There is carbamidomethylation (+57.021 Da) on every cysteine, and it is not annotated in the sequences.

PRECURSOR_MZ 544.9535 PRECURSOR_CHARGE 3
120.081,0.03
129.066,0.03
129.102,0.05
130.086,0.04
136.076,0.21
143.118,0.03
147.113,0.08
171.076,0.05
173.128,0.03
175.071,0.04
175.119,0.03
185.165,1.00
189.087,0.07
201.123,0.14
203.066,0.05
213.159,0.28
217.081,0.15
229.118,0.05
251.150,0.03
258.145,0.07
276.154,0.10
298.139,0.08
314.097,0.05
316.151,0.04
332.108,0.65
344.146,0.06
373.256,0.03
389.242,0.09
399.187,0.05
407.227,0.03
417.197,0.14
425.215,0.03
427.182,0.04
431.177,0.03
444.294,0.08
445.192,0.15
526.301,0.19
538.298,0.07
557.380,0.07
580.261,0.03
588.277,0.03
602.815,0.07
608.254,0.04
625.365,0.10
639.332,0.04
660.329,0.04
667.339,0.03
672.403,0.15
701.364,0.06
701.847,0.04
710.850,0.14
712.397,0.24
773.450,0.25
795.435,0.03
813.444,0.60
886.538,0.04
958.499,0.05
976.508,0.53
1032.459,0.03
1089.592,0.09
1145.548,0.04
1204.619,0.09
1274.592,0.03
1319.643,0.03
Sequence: LVTDDLYTSVHIEK (firm, 99%)
Molecular formula: C73H117N17O25; Intensity explained: 80%; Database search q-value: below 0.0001; Precursor neutral mass: 1631.839 Da; Order not shown by the fragments: L1-V2
Peak assignments: 185.165 -> a_2; 332.108 -> int(TDD); 813.444 -> y_7; 976.508 -> y_8; 213.159 -> b_2; 712.397 -> y_6; 136.076 -> immonium Y; 526.301 -> y_4; 445.192 -> int(TDDL); 217.081 -> int(TD); 201.123 -> int(VT); 710.850 -> y_12^2; 276.154 -> y_2; 625.365 -> y_5; 1089.592 -> y_9; 389.242 -> y_3; 1204.619 -> y_10; 147.113 -> y_1; 298.139 -> int(VTD-H2O); 602.815 -> y_10^2; 189.087 -> int(TS); 258.145 -> y_2-H2O; 344.146 -> int(DDL); 129.102 -> y_1-H2O; 171.076 -> int(TS-H2O); 314.097 -> int(TDD-H2O); 229.118 -> int(DL); 958.499 -> y_8-H2O; 639.332 -> b_6-H2O; 660.329 -> y_11^2; 130.086 -> y_1-NH3; 701.847 -> y_12-H2O^2; 316.151 -> int(VTD); 1319.643 -> y_11; 425.215 -> int(TSVH); 173.128 -> int(VT-CO); 251.150 -> int(HI); 795.435 -> y_7-H2O; 431.177 -> int(VTDD); 407.227 -> y_7^2

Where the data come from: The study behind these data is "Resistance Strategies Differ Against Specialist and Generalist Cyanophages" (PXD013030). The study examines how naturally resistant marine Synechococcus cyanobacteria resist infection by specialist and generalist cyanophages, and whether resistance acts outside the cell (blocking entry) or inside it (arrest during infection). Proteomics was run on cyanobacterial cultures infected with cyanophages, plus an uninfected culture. Sample conditions: organism: Synechococcus; treatment: cyanophage infection. For digestion, trypsin was used. Fragmentation: HCD; instrument: Q Exactive.